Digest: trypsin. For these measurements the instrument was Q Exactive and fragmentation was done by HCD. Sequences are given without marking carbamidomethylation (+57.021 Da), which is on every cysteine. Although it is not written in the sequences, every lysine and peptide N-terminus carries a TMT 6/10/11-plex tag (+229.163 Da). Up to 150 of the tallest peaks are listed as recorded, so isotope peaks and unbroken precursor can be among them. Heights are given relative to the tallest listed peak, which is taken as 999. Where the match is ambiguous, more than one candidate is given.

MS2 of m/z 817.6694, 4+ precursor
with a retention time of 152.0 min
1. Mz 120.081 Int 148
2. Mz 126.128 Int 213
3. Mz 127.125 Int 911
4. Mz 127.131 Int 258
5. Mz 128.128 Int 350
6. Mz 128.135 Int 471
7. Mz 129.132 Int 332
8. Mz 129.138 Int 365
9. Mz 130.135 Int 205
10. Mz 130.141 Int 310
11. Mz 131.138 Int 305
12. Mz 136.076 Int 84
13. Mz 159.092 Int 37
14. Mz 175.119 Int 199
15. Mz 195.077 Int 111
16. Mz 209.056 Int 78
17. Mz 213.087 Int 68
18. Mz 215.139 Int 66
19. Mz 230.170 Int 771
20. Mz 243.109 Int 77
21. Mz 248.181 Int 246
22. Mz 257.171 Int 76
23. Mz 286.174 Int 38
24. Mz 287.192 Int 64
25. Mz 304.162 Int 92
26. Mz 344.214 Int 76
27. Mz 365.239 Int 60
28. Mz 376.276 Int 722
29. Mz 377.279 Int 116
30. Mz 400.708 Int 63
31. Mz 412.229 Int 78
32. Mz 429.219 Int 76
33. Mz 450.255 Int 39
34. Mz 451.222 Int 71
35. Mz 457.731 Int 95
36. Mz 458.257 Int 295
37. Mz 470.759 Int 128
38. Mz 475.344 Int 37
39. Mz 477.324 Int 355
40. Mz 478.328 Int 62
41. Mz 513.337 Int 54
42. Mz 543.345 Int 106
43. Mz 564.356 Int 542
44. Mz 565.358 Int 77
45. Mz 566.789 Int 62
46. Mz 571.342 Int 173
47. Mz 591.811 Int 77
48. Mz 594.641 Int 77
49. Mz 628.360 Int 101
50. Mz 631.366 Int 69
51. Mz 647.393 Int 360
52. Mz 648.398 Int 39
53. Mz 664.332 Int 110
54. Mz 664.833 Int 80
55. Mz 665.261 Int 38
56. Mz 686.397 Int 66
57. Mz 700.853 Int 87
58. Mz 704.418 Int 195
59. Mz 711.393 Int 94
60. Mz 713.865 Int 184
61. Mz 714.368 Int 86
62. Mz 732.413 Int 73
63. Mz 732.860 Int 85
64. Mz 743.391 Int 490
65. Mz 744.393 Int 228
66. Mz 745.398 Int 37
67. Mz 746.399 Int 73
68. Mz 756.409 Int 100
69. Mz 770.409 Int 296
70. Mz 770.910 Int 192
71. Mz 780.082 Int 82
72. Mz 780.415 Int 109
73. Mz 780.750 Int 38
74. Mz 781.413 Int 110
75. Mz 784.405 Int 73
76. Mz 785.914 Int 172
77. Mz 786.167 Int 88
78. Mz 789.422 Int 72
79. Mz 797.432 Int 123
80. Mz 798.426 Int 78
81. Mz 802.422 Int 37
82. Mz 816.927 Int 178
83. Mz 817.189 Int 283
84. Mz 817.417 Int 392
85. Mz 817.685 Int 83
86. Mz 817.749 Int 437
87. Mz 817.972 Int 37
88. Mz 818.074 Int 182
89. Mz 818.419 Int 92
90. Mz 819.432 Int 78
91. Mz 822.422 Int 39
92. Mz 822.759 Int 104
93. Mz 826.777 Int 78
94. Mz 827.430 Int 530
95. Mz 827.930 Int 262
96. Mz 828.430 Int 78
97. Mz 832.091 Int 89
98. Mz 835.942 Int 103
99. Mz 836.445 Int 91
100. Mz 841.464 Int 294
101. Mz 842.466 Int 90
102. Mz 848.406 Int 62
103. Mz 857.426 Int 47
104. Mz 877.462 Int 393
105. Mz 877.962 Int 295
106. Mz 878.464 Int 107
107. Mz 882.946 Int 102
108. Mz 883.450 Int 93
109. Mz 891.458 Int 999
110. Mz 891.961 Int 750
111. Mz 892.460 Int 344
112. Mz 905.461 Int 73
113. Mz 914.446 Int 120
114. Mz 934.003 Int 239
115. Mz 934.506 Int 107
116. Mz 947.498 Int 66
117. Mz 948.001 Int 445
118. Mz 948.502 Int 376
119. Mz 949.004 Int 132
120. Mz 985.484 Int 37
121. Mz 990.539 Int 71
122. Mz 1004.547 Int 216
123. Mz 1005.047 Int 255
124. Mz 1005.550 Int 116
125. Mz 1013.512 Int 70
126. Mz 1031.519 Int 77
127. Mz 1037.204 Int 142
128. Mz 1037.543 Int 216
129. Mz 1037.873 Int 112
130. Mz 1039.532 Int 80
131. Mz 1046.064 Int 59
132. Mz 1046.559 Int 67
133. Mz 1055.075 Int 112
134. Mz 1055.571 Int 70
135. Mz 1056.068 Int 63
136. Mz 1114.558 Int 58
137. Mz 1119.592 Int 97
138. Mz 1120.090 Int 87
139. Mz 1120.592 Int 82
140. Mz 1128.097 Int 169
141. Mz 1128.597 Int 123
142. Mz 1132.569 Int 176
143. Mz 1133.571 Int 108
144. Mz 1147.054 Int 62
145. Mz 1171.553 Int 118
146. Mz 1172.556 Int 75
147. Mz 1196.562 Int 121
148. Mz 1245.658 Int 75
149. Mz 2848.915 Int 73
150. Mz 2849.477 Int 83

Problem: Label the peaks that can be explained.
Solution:
891.458 b(17)++
127.125 tag reporter
230.170 intact tag
891.961 b(17)++ 13C
376.276 y(1)+
564.356 y(3)+
827.430 b(16)++
743.391 b(6)+
128.135 tag reporter
948.001 b(18)++
948.502 b(18)++ 13C
129.138 tag reporter
647.393 y(4)-CH4SO+
477.324 y(2)+
128.128 tag reporter
892.460 b(17)++ 13C2
129.132 tag reporter
130.141 tag reporter
131.138 tag reporter
770.409 b(15)++
458.257 b(3)+
827.930 b(16)++ 13C
127.131 tag reporter
1005.047 b(19)++ 13C
744.393 b(6)+ 13C
1004.547 b(19)++
126.128 tag reporter
130.135 tag reporter
704.418 y(5)-CH4SO+
770.910 b(15)++ 13C
713.865 b(14)++
571.342 b(4)+
949.004 b(18)++ 13C2
1196.562 y(9)-CH4SO+
914.446 b(9)+
1171.553 b(12)+
377.279 y(1)+ 13C
1005.550 b(19)++ 13C2
1055.075 b(20)++
664.332 b(13)++
543.345 a(4)+
882.946 b(17)-NH3++
628.360 b(5)+
1119.592 b(21)++
711.393 y(4)+
883.450 b(17)-NH3++ 13C
1120.090 b(21)++ 13C
714.368 b(14)++ 13C
1120.592 b(21)++ 13C2
664.833 b(13)++ 13C
828.430 b(16)++ 13C2
243.109 int(NQ)
565.358 y(3)+ 13C
344.214 b(2)+
1172.556 b(12)+ 13C
1055.571 b(20)++ 13C
1046.559 b(20)-H2O++ 13C
215.139 int(LT)
287.192 b(1)+
1056.068 b(20)++ 13C2
478.328 y(2)+ 13C
1046.064 b(20)-H2O++
857.426 b(8)+
648.398 y(4)-CH4SO+ 13C
985.484 b(10)+
745.398 b(6)+ 13C2

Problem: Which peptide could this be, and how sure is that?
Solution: GGNIGDGGGAADRVINQILTEM(+15.99)DGM(+15.99)STK
Reliability: highly likely, 90%

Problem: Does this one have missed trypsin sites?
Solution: Cleavage was missed after R13, for a total of 1.